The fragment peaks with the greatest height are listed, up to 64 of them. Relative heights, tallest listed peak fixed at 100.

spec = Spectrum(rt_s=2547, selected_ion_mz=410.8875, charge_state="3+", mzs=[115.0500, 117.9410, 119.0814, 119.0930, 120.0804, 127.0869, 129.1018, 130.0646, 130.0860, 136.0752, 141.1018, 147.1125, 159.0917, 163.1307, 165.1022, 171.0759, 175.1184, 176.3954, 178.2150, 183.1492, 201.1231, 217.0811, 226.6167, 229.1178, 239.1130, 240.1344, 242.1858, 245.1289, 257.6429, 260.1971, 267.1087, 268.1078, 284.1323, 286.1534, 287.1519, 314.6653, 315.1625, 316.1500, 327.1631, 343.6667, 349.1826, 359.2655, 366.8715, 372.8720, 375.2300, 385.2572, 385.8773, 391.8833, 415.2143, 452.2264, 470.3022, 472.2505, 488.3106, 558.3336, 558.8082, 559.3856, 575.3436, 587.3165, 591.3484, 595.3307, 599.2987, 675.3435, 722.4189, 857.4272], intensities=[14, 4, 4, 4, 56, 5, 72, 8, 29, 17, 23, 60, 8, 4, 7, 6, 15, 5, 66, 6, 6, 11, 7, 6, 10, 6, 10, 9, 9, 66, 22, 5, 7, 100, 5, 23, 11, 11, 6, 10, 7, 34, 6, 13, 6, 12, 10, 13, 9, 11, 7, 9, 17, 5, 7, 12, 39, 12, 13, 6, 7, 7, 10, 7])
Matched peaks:
120.08: immonium F
129.10: y1-18
130.09: y1-17
147.11: y1
239.11: a2
242.19: y2-18
260.20: y2
267.11: b2
316.15: int. SEV
359.27: y3
470.30: y4-18
488.31: y4
575.34: y5
722.42: y6
Best hit: HEK(gg)FSEVLK
Estimated confidence: secure, 99%
PTMs: a diglycine remnant of ubiquitin on K3
Elemental formula: C55H87N15O17
Calculated monoisotopic mass: 1229.6404 Da
Mass error: +0.2 ppm
Backbone bonds with an ion: 7 of 8
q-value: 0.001
Organism: Homo sapiens
Residues the ladder does not order: H1-E2

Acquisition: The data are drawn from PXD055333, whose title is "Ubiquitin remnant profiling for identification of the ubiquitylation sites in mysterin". Sample species: Homo sapiens. Sample conditions: strain: HEK293T; material: cells; genotype: mysterin wild type overexpression; extract: K-ε-GG ubiquitin remnant peptide enrichment. Peptides were generated by digestion with trypsin. These are HCD spectra acquired on Orbitrap Fusion Lumos.